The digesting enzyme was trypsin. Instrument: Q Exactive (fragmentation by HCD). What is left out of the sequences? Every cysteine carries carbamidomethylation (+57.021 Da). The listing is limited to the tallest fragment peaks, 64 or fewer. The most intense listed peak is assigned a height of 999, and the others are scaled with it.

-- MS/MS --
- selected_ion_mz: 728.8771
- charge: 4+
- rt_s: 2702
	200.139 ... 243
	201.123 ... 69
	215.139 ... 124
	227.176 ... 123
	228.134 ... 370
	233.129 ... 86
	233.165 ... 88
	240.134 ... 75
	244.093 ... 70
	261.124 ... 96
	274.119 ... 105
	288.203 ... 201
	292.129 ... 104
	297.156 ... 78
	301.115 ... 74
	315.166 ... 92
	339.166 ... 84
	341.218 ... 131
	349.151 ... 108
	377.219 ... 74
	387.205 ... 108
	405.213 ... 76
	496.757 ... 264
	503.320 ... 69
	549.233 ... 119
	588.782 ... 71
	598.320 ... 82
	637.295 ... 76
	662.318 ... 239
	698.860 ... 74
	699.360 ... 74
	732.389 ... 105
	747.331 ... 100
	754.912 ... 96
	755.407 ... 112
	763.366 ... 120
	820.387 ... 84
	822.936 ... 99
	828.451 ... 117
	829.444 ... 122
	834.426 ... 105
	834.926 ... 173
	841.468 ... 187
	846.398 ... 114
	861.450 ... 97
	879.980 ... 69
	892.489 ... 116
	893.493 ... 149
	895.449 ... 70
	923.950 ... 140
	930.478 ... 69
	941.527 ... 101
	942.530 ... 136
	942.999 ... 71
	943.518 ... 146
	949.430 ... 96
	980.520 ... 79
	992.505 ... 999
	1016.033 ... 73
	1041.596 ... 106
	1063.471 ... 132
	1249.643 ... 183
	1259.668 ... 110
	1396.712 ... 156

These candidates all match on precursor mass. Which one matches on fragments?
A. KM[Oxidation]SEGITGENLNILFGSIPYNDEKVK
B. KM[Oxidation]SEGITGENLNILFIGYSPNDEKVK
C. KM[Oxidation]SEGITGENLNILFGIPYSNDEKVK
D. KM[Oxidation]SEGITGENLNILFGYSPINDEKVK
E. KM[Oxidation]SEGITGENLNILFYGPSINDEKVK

Answer: A

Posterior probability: 99%
Assignments: int(FGS-H2O) at 274.119, int(FGS) at 292.129, int(GEN) at 301.115, int(LNI) at 341.218, int(LFGS) at 405.213, y8²⁺ at 496.757, y4 at 503.320, b5 at 549.233, b11²⁺ at 588.782, b6-CH4SO at 598.320, b12-NH3²⁺ at 637.295, b6 at 662.318, y12²⁺ at 698.860, y12²⁺+i at 699.360, y6 at 732.389, int(PYNDEK) at 747.331, y13²⁺ at 755.407, b7 at 763.366, b8 at 820.387, y7 at 895.449, b9 at 949.430, y8 at 992.505, b10 at 1063.471, y11 at 1249.643, y12 at 1396.712